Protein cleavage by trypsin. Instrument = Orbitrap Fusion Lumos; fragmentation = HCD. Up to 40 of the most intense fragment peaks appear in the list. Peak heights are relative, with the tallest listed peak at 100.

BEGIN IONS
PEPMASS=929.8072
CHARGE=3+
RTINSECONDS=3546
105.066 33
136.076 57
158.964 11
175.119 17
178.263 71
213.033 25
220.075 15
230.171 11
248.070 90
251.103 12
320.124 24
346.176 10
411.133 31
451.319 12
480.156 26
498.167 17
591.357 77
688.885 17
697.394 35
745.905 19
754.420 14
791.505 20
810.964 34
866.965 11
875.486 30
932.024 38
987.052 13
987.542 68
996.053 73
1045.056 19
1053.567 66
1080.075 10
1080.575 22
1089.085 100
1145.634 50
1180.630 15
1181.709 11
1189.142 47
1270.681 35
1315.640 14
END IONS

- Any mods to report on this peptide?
  Yes. To report: carbamidomethylation on C2 and a TMTpro tag on K20.

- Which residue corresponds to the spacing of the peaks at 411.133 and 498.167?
  The observed gap, 87.034, agrees with the residue mass of serine (S), 87.032.

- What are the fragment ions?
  [(136.076, "immonium Y"), (175.119, "y1"), (220.075, "a2"), (248.070, "b2"), (251.103, "internal-YS"), (411.133, "b3"), (480.156, "b4-H2O"), (498.167, "b4"), (591.357, "y7++"), (688.885, "y9-NH3++"), (697.394, "y9++"), (745.905, "y10-NH3++"), (754.420, "y10++"), (791.505, "y4"), (810.964, "y11++"), (866.965, "y12-NH3++"), (875.486, "y12++"), (932.024, "y13++"), (987.052, "y14-H2O++"), (987.542, "y14-NH3++"), (996.053, "y14++"), (1045.056, "y15-NH3++"), (1053.567, "y15++"), (1080.075, "y16-H2O++"), (1080.575, "y16-NH3++"), (1089.085, "y16++"), (1145.634, "y17++"), (1180.630, "y18-NH3++"), (1181.709, "y7"), (1189.142, "y18++"), (1270.681, "y19++")]

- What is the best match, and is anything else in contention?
  SC(+57.02)YSLADQLELNPDFSRPSK(+304.21)R
How sure: high

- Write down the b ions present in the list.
  b2, b3 and b4.

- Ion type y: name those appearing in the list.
  y1, y4, y7, y9, y10, y11, y12, y13, y14, y15, y16, y17, y18 and y19.